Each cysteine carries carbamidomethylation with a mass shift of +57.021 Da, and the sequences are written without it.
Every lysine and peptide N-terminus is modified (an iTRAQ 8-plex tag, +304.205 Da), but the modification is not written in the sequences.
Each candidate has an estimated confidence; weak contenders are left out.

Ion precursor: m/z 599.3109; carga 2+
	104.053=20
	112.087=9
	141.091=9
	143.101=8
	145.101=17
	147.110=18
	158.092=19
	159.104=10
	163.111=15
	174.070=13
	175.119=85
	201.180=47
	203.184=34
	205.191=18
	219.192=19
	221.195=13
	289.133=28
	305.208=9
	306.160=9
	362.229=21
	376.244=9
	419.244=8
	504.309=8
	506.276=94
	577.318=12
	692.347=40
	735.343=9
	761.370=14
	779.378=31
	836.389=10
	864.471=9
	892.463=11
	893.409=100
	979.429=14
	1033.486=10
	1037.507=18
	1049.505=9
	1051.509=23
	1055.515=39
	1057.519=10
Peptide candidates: {"GTNDSLMR": "high, 99%"}
Precursor error: -4.5 ppm
Intensity explained: 48%
Cleavages seen: 7 of 7
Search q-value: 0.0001
Measured neutral mass: 1196.607 Da
Assignments: imm(M) = 104.05 | imm(R-NH3) = 112.09 | y1-NH3 = 158.09 | y1 = 175.12 | y2-NH3 = 289.13 | y2 = 306.16 | b1 = 362.23 | y3 = 419.24 | y4 = 506.28 | b3 = 577.32 | b4 = 692.35 | y6 = 735.34 | b5-H2O = 761.37 | b5 = 779.38 | y7 = 836.39 | a6 = 864.47 | b6 = 892.46

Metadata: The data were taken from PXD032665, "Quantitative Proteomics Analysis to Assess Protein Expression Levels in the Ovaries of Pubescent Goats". The specimen is from Capra hircus. The study compares ovarian protein abundance between prepubertal and pubertal goats of an indigenous breed to find proteins linked to puberty onset. Left ovaries from three prepubertal and three pubertal goats were labelled with iTRAQ, pooled and analysed together by LC-MS/MS. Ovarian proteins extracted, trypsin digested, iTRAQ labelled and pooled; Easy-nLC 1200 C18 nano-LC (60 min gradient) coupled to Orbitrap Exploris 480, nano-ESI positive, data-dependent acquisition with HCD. Sample details: strain: Anhui white goat; material: ovary; itraq mix: prepubertal and pubertal ovaries. Digest: trypsin.